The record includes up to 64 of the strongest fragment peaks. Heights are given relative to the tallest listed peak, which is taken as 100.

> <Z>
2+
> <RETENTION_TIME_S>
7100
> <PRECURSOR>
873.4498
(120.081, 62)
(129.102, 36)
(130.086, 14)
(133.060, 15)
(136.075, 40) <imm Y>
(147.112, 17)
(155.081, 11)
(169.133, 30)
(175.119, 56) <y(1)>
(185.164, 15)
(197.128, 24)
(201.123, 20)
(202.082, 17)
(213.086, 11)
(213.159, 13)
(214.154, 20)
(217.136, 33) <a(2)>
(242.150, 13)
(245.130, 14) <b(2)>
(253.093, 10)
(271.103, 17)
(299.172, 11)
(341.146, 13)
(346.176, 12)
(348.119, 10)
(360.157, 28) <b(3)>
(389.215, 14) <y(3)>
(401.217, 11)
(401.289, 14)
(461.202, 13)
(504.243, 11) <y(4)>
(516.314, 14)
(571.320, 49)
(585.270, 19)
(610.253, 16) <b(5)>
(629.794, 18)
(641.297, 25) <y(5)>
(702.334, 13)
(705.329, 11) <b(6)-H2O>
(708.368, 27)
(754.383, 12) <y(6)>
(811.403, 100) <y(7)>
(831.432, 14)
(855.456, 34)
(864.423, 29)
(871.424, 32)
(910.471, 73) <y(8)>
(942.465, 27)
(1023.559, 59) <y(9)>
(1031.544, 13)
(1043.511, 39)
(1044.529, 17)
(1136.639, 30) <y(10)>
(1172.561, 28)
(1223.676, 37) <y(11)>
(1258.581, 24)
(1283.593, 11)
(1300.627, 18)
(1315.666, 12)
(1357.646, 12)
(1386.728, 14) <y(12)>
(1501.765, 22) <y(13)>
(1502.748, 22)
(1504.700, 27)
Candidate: IMDYSLLVGIHDVDR
Reliability: firm, 99%
Modifications: none
Chemical formula: C77H124N20O24S
Theoretical neutral mass: 1744.8818 Da
Cleavages seen: 12 of 14
Protein's organism: Mus musculus
Order taken from the database: I1-M2, V13-D14

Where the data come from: This sample is of Mus musculus origin. Recorded for this sample: material: whole brain; genotype: microglia-specific Grb2 knockout (Cx3cr1-Cre Grb2 fl/fl); health: hydrocephalus. Enzyme: trypsin. Acquisition: HCD on Q Exactive Plus.